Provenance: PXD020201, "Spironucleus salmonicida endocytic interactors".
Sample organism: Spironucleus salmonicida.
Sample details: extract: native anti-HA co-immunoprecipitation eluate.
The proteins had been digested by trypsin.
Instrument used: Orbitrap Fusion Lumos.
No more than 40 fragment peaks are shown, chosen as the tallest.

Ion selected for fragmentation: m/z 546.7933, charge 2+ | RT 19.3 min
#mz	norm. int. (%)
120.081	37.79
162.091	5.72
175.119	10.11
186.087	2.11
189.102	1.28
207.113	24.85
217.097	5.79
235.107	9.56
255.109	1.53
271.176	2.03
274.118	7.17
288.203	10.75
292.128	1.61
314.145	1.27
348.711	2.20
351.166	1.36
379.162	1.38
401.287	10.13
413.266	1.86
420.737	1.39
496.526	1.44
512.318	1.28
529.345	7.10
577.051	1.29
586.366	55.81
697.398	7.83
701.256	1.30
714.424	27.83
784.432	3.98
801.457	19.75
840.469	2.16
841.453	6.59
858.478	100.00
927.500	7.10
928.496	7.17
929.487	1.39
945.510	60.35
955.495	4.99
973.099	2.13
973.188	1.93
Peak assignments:
175.119: y1
288.203: y2
401.287: y3
529.345: y4
586.366: y5
714.424: y6
801.457: y7
858.478: y8
945.510: y9
235.107: b2
292.128: b3
379.162: b4
271.176: y2-17
512.318: y4-17
697.398: y6-17
784.432: y7-17
840.469: y8-18
841.453: y8-17
420.737: y8-18^2+
927.500: y9-18
217.097: b2-18
274.118: b3-18
207.113: a2
351.166: a4
186.087: internal QG
314.145: internal QGQ
120.081: Imm-F
928.496: y9-18 13C
Best candidate: FSGSQGQIIR 0.99
Calculated mass: 1091.5724 Da
Error: -0.3 ppm
Explained intensity: 94%
Backbone bonds with an ion: 9 of 9
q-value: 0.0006
Precursor neutral mass: 1091.572 Da
Residues whose order the peaks leave open: none